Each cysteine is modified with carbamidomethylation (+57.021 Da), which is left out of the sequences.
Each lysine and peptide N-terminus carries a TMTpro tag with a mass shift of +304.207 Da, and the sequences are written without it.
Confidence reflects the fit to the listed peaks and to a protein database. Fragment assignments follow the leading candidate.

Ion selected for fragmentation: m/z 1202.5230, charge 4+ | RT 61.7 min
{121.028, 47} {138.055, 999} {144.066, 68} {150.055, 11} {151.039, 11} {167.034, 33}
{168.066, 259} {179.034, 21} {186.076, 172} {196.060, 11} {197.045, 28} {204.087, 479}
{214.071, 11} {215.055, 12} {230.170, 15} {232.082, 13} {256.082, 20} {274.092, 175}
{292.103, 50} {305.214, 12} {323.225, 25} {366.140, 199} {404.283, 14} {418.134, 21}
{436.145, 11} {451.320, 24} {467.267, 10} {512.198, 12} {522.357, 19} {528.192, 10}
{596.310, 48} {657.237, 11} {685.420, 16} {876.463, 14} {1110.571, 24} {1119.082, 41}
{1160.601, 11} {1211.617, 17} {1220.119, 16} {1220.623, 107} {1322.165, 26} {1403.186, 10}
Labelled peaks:
y(1)	451.32
y(2)	522.36
y(3)	685.42
b(1)	404.28
b(5)	876.46
HexNAc fragment oxonium	138.06
HexNAc fragment oxonium	144.07
HexNAc-2H2O oxonium	168.07
HexNAc-H2O oxonium	186.08
HexNAc oxonium	204.09
NeuAc-H2O oxonium	274.09
NeuAc oxonium	292.10
HexHexNAc oxonium	366.14
Hex2HexNAc oxonium	528.19
HexHexNAcNeuAc oxonium	657.24
Y0^2+	1119.08
Y1^2+	1220.62
Y2^2+	1322.17
Y3^2+	1403.19
whole tag	305.21
Potential peptides:
#1 VDLEDFENNTAYAK plus an N-glycan near 2570 Da; its composition is open - 90%

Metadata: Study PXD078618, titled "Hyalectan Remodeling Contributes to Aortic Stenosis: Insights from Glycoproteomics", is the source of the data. This sample is of Homo sapiens origin. Guanidine HCl extracts of valve leaflets; reduction, alkylation, trypsin/LysC digestion, C18 cleanup, TMTpro 16plex labelling, HILIC-Z glycopeptide enrichment into 16 fractions; nanoLC C18 on Orbitrap Ascend with HCD-alt-EThcD. Sample conditions: material: aortic valve leaflet; extract: guanidine HCl extract, glycopeptide enriched (HILIC-Z); multiplexed groups: control valve, noncalcified and calcified regions of diseased valve, pooled reference. The proteins had been digested by trypsin. Fragmentation was carried out by HCD, with Orbitrap Ascend as the instrument.